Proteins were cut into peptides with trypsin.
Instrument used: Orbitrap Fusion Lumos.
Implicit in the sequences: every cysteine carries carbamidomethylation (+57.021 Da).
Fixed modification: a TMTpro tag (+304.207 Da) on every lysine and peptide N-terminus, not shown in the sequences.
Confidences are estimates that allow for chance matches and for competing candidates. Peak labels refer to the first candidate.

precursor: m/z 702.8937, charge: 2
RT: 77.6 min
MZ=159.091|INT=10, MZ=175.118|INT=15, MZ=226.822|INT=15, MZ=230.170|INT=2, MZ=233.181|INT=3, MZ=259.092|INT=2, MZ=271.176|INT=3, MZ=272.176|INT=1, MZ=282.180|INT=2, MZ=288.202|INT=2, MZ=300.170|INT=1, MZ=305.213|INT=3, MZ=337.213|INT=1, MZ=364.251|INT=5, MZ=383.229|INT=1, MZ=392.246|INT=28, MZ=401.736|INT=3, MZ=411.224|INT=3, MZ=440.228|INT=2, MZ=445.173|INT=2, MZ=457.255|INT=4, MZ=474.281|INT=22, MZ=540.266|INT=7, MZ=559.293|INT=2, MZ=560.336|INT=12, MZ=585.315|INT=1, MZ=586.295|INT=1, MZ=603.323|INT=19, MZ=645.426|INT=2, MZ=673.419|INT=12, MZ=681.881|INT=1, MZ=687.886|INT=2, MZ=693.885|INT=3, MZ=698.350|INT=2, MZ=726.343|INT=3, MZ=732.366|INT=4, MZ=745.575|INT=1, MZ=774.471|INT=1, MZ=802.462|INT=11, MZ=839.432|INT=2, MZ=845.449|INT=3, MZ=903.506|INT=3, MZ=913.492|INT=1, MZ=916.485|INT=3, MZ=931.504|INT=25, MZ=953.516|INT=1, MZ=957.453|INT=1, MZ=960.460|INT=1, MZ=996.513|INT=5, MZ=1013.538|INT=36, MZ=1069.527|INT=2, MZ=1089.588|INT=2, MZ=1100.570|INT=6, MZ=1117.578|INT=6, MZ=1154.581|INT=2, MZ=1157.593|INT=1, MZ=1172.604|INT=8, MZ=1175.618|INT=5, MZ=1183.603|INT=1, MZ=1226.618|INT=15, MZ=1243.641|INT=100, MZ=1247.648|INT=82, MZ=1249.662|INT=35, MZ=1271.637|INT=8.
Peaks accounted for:
* 175.118 = y1
* 288.202 = y2
* 474.281 = y3
* 603.323 = y4
* 732.366 = y5
* 845.449 = y6
* 916.485 = y7
* 1013.538 = y8
* 392.246 = b1
* 560.336 = b3
* 673.419 = b4
* 802.462 = b5
* 931.504 = b6
* 1117.578 = b7
* 271.176 = y2-NH3
* 457.255 = y3-NH3
* 585.315 = y4-H2O
* 586.295 = y4-NH3
* 996.513 = y8-NH3
* 913.492 = b6-H2O
* 364.251 = a1
* 645.426 = a4
* 774.471 = a5
* 903.506 = a6
* 1089.588 = a7
* 693.885 = prec-H2O^2+
* 259.092 = internal-EE
* 272.176 = internal-WL-CO
* 282.180 = internal-PAI
* 300.170 = internal-WL
* 411.224 = internal-PAIE
* 445.173 = internal-EEW
* 540.266 = internal-PAIEE
* 726.343 = internal-PAIEEW
* 159.091 = Imm-W
* 305.213 = whole tag
Leading candidate: SPAIEEWLR [99%]
Mods: only the fixed ones; Monoisotopic mass: 1403.7734 Da; Precursor mass error: -0.4 ppm; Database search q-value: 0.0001; Observed mass: 1403.773 Da